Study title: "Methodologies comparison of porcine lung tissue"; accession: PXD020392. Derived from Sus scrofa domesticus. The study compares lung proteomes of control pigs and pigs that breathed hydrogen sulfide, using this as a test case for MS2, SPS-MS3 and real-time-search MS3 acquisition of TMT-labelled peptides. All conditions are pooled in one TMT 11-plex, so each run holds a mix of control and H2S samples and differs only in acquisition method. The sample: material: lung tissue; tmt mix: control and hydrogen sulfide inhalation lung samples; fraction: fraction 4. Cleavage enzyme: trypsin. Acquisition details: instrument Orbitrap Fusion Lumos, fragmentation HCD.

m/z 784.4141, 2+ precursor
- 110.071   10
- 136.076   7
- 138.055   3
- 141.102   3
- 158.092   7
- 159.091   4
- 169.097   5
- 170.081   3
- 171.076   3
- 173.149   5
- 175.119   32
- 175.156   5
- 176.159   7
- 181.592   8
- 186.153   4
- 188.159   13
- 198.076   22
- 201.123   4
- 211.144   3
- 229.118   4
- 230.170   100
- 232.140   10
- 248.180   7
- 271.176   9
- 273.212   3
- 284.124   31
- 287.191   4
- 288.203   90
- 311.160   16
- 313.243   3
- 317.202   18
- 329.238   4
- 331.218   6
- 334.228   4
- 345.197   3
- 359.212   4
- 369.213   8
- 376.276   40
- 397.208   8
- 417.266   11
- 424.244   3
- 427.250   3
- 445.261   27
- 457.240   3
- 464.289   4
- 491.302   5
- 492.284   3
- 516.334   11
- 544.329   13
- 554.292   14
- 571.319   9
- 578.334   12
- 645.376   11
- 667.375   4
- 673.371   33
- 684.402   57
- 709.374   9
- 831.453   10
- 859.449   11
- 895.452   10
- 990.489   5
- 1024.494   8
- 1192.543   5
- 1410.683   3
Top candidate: [+229.1629]-SQVEWMSDK[+229.1629] (99%)
PTMs: a TMT 6/10/11-plex tag on the N-terminus and a TMT 6/10/11-plex tag on K9
Formula: C63[13C]8H112N14[15N]2O21S
Theoretical neutral mass: 1566.8118 Da
Precursor error: +1.2 ppm
Bonds covered: 8 of 8
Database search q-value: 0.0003
Neutral mass: 1566.814 Da
Explained peaks:
mz,ion
159.09,immonium W
230.17,whole tag
317.20,b1
376.28,y1
417.27,a2
427.25,b2-H2O
445.26,b2
491.30,y2
516.33,a3
544.33,b3
578.33,y3
645.38,a4
673.37,b4
709.37,y4
831.45,a5
859.45,b5
895.45,y5
990.49,b6
1024.49,y6
1192.54,b8